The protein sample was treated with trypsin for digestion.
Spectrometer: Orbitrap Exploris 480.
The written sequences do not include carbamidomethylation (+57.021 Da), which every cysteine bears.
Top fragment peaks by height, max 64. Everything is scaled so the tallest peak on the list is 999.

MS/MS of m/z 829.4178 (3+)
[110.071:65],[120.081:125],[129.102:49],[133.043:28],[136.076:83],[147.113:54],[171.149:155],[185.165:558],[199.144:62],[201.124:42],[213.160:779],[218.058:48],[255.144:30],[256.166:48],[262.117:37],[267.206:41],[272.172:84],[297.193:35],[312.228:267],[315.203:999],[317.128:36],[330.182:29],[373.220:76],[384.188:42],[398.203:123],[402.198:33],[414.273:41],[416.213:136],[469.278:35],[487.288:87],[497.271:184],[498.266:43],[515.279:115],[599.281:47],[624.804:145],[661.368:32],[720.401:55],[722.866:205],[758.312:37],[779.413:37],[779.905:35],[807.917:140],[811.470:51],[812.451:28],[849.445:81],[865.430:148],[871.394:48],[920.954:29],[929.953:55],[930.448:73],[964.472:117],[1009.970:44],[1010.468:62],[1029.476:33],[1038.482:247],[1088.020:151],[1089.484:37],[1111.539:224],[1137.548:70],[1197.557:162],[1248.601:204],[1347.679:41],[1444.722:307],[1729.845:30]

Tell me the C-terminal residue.
Arginine [R].

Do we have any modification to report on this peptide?
Yes, record deamidation on N8.

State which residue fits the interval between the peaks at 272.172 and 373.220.
Gap: 101.048 | Match: threonine (T) | Residue mass: 101.048

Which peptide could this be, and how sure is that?
VIVVGCEN[Deamidated]GLPVHFDESFITPR
Confidence in the match: 99%

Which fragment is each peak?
[(110.071, "imm(H)"), (120.081, "imm(F)"), (133.043, "imm(C(cam))"), (171.149, "int. VV-CO"), (185.165, "a2"), (199.144, "int. VV"), (213.160, "b2"), (218.058, "int. GC"), (255.144, "y2-NH3"), (256.166, "int. VVG"), (272.172, "y2"), (312.228, "b3"), (317.128, "int. VGC"), (373.220, "y3"), (469.278, "y4-NH3"), (624.804, "y10++"), (720.401, "y6"), (722.866, "y12++"), (779.413, "y13++"), (807.917, "y14++"), (849.445, "y7"), (865.430, "y15++"), (920.954, "y16-H2O++"), (929.953, "y16++"), (930.448, "y16++ isotope"), (964.472, "y8"), (1009.970, "y17++"), (1010.468, "y17++ isotope"), (1029.476, "y18-H2O++"), (1038.482, "y18++"), (1088.020, "y19++"), (1111.539, "y9"), (1137.548, "y20++"), (1248.601, "y10"), (1347.679, "y11"), (1444.722, "y12"), (1729.845, "y15")]